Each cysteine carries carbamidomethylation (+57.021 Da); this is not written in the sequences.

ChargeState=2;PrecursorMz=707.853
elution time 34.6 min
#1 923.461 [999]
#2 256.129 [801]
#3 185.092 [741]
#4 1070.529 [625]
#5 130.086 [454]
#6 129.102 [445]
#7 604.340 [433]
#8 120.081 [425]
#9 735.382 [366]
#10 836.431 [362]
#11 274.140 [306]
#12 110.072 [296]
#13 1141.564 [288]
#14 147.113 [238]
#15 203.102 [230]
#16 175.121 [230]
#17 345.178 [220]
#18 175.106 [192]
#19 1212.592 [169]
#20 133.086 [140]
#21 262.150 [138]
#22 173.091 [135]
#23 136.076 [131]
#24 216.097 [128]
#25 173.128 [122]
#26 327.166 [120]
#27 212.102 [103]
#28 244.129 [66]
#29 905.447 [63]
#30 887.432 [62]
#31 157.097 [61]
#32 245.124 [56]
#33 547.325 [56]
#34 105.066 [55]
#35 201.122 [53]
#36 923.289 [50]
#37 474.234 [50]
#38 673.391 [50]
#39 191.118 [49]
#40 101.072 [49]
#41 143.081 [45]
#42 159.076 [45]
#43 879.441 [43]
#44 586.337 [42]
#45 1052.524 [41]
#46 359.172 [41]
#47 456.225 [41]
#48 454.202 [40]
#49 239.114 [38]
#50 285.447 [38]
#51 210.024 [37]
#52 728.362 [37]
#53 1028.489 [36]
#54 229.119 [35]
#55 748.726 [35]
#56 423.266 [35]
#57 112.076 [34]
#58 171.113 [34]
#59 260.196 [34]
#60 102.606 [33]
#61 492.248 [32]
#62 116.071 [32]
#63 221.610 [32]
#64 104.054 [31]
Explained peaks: 923.46 y9+, 256.13 b3-H2O+, 185.09 b2-H2O+, 1070.53 y10+, 604.34 y6+, 120.08 Imm-F, 735.38 y7+, 836.43 y8+, 274.14 b3+, 1141.56 y11+, 203.10 b2+, 175.12 y1+, 345.18 b4+, 175.11 a2+, 1212.59 y12+, 262.15 y2+, 173.09 internal TA, 173.13 internal LS-CO, 327.17 b4-H2O+, 244.13 internal TAA, 905.45 y9-H2O+, 245.12 y2-NH3+, 547.33 y5+, 201.12 internal LS, 474.23 b5-H2O+, 143.08 internal AA, 159.08 internal GT, 586.34 y6-H2O+, 1052.52 y10-H2O+, 492.25 b5+, 104.05 Imm-M
Sequence: TTAAFSTMGTALSR
Confidence: almost certain, 99%
Mods: none | Molecular formula: C59H99N17O21S | Calculated mass: 1413.6922 Da | Share of listed intensity explained: 72% | Backbone bonds with an ion: 10 of 13 | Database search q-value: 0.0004

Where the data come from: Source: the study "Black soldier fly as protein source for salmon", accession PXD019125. The sample comes from Salmo salar. The protein sample was treated with trypsin for digestion. MS instrument: Q Exactive | fragmentation: HCD.